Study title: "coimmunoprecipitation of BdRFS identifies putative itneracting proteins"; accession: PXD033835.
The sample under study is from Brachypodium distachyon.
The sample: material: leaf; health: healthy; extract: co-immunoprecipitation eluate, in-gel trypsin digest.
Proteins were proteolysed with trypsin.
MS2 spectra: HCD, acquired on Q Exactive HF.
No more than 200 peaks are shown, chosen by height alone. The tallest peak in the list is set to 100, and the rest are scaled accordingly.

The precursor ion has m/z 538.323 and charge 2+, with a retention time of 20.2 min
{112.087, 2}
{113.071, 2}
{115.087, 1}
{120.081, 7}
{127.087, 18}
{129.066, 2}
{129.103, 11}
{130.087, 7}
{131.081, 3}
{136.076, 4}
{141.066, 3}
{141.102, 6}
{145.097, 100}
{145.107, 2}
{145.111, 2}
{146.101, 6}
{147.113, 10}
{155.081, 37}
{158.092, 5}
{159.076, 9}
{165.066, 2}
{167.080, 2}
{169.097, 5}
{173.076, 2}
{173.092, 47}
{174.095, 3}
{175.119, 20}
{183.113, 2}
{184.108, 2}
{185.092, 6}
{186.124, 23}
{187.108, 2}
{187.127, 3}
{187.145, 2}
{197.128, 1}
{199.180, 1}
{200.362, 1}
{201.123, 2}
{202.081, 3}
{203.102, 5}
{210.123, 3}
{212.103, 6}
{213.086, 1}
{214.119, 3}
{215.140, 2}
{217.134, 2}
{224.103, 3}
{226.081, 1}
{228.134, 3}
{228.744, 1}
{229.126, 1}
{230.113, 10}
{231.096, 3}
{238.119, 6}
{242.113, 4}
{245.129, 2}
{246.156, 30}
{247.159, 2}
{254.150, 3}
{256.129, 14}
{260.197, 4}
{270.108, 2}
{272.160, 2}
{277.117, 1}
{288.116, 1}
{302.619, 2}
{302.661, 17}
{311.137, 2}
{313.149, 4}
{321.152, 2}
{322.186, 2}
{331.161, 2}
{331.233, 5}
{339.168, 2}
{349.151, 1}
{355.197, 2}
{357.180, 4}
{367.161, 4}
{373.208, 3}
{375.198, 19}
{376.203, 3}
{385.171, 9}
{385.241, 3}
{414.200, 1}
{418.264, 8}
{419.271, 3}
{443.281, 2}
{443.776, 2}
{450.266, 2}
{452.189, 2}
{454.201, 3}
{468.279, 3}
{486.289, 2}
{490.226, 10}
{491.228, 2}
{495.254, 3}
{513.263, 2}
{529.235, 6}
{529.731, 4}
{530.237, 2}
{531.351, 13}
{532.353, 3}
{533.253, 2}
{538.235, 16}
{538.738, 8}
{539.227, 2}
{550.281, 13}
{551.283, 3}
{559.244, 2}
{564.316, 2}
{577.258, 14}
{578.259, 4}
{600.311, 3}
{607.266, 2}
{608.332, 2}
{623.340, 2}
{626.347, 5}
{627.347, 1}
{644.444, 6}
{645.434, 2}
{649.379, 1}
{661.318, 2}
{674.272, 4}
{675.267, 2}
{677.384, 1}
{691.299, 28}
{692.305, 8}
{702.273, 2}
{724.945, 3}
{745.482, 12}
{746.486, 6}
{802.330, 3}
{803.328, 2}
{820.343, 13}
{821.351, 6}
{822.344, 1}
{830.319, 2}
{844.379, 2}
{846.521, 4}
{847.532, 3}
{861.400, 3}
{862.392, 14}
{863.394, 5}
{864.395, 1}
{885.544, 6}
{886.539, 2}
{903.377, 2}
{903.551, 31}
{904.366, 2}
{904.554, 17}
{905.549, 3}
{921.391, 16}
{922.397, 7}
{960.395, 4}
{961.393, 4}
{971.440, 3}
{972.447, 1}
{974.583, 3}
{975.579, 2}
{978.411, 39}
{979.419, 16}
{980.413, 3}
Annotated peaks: 145.097 a2, 173.092 b2, 155.081 b2-H2O, 903.551 y9, 904.554 y9 M+1, 531.351 y5, 745.482 y7, 129.103 y1-H2O, 230.113 b3, 147.113 y1, 418.264 y4, 130.087 y1-NH3, 212.103 b3-H2O, 885.544 y9-H2O, 146.101 a2 M+1, 746.486 y7 M+1, 331.233 y3, 260.197 y2, 846.521 y8, 313.149 b4-H2O, 532.353 y5 M+1, 174.095 b2 M+1, 254.150 int LSA-H2O, 385.241 int ILSA, 974.583 y10, 419.271 y4 M+1, 373.208 int GTTI, 331.161 b4, 886.539 y9-H2O M+1, 975.579 y10 M+1, 272.160 int LSA, 414.200 b5-H2O
Best hit: TAGTTILSAIK (secure)
Modifications: none; Theoretical neutral mass: 1074.6285 Da; Matched intensity: 37%; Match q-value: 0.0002; Protein's organism: Brachypodium distachyon